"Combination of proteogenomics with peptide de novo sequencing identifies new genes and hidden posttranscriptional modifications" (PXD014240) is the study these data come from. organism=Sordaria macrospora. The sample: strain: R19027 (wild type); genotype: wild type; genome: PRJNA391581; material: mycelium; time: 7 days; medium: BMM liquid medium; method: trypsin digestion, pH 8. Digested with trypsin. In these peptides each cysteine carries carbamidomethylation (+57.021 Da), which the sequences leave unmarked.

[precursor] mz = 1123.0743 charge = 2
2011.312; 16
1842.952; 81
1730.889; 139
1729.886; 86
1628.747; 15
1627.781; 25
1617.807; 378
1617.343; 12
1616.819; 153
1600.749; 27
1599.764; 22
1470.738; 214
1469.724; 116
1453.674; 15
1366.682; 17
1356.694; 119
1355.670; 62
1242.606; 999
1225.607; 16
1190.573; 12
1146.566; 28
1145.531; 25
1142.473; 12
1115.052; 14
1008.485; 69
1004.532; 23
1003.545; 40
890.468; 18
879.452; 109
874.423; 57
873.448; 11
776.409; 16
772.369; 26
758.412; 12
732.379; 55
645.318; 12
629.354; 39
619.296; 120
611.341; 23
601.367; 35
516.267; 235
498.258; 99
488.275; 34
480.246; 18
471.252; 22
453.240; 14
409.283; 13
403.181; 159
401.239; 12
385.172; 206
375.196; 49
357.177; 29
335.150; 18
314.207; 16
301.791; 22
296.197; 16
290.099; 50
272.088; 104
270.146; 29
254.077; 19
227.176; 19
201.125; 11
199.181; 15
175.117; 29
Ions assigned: 175.12 -> y1, 335.15 -> y2, 619.30 -> y5, 732.38 -> y6, 879.45 -> y7, 1008.49 -> y8, 1145.53 -> y9, 1242.61 -> y10, 1355.67 -> y11, 1469.72 -> y12, 1616.82 -> y13, 1729.89 -> y14, 1842.95 -> y15, 290.10 -> b3, 403.18 -> b4, 516.27 -> b5, 629.35 -> b6, 776.41 -> b7, 890.47 -> b8, 1003.55 -> b9, 1366.68 -> b12, 1599.76 -> y13-NH3, 272.09 -> b3-H2O, 385.17 -> b4-H2O, 498.26 -> b5-H2O, 611.34 -> b6-H2O, 758.41 -> b7-H2O, 873.45 -> b8-NH3, 199.18 -> int(IL-CO), 201.13 -> int(SI), 227.18 -> int(IL), 296.20 -> int(SIL-H2O), 314.21 -> int(SIL), 401.24 -> int(SSIL), 1730.89 -> y14 13C
Likeliest peptide: DSSILIFNLPHEFIGNICR
Confidence in the match: 0.99
PTMs: only the fixed ones; Chemical formula: C101H157N27O29S; Theoretical neutral mass: 2244.1361 Da; Share of listed intensity explained: 71%; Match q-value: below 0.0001; Source protein: Glycerol-3-phosphate dehydrogenase [NAD(+)] (SMACR_01427, A0A8S8ZVL7); Neutral mass: 2244.134 Da; Order not fixed by the main ion series: D1-S3, G15-I17